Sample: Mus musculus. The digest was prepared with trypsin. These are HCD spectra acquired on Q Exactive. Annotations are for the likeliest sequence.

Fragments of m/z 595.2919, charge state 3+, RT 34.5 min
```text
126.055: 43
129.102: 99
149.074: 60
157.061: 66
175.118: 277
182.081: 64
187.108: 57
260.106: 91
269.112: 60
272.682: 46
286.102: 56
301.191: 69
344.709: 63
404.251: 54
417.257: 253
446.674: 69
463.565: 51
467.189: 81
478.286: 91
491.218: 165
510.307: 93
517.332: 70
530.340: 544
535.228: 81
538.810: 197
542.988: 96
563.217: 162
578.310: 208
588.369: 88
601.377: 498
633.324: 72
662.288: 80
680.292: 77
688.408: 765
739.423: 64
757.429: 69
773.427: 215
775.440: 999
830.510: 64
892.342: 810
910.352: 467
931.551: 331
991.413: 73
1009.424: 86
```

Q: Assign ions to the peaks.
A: 175.12 -> y1 | 187.11 -> internal VS | 301.19 -> y4++ | 344.71 -> y5++ | 417.26 -> y2 | 446.67 -> b8-H2O++ | 467.19 -> internal HVDD | 530.34 -> y3 | 563.22 -> b5-H2O | 601.38 -> y4 | 662.29 -> b6-H2O | 680.29 -> b6 | 688.41 -> y5 | 757.43 -> y6-H2O | 775.44 -> y6 | 892.34 -> b8-H2O | 910.35 -> b8 | 991.41 -> b9-H2O | 1009.42 -> b9

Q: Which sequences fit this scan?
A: EGEQHVDDVSSALK(+114.04)R (prob. 99%)